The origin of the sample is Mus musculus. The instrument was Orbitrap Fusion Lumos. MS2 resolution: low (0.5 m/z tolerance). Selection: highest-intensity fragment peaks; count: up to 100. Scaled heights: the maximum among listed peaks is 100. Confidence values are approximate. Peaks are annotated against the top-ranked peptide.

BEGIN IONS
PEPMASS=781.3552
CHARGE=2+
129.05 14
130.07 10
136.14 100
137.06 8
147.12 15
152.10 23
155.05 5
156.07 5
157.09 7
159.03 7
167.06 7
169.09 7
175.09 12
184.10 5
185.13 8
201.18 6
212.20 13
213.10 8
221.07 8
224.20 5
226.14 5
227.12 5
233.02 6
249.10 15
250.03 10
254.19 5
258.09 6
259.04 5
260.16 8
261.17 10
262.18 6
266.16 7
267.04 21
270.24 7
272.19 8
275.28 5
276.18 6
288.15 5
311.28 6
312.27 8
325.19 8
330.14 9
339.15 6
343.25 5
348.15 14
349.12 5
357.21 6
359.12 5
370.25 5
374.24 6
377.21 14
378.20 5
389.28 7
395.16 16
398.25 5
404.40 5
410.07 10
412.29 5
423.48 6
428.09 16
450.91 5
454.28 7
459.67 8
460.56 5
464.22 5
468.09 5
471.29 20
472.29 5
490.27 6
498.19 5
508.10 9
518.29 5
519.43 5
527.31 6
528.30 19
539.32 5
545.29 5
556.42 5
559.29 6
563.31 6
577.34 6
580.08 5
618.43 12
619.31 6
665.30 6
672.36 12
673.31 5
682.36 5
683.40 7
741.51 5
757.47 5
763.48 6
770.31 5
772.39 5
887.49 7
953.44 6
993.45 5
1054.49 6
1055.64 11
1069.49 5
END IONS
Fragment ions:
147.12 y1 +K
260.16 y2 +L
374.24 y3 +N
471.29 y4 +P
618.43 y5 +F
887.49 y8 +PGD
1054.49 y9 +S[Phospho]
267.04 b2 +EH
395.16 b3 +Q
508.10 b4 +I
129.05 y1-H2O
357.21 y3-NH3
454.28 y4-NH3
1069.49 y10-H3PO4
249.10 b2-H2O
377.21 b3-H2O
490.27 b4-H2O
577.34 b5-H3PO4
993.45 b9-H3PO4
472.29 y4 isotope
619.31 y5 isotope
First choice: EHQIS[Phospho]PGDFPNLK
Probability correct: 0.99
Competing matches: n/a
PTMs: phosphorylation on S5
Precursor error: -1.0 ppm
Share of listed intensity explained: 25%
Bond coverage: 9 of 12
Taxon: Mus musculus
Order taken from the database: E1-H2, P6-D8